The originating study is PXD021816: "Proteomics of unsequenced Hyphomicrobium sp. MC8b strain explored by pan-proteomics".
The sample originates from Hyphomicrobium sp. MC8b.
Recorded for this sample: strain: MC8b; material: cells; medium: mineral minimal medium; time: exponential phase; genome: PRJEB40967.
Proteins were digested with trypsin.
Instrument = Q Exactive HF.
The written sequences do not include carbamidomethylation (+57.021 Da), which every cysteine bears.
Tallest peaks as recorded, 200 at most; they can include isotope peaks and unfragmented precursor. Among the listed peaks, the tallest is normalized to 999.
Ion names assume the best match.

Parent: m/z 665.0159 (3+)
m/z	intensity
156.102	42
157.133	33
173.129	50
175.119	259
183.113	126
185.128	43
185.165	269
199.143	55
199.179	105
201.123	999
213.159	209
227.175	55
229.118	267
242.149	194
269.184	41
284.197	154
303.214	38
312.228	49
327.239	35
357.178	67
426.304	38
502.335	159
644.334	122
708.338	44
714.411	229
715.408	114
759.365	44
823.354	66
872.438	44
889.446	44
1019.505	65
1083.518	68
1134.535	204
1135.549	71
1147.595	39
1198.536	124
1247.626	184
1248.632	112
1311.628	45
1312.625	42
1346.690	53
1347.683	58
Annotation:
175.119 → y1 +R
303.214 → y2 +K
708.338 → y5 +M(+15.99)EE
823.354 → y6 +D
1083.518 → y8 +FI
1198.536 → y9 +D
1311.628 → y10 +I
229.118 → b2 +DL
357.178 → b4 +AG
644.334 → y5-CH4SO
759.365 → y6-CH4SO
1134.535 → y9-CH4SO
1247.626 → y10-CH4SO
1346.690 → y11-CH4SO
201.123 → a2
157.133 → int. LA-CO
185.128 → int. LA
185.165 → int. IV-CO
199.179 → int. LI-CO
213.159 → int. IV
227.175 → int. LI
242.149 → int. LAG
284.197 → int. GLI
1135.549 → y9-CH4SO isotope
1248.632 → y10-CH4SO isotope
1312.625 → y10 isotope
1347.683 → y11-CH4SO isotope
Match: DLAGLIVIDFIDM(+15.99)EEKR
How sure: 99%
Formula: C88H145N21O29S
Calculated mass: 1992.0238 Da
Intensity explained: 78%
Bond coverage: 9 of 16
Measured neutral mass: 1992.026 Da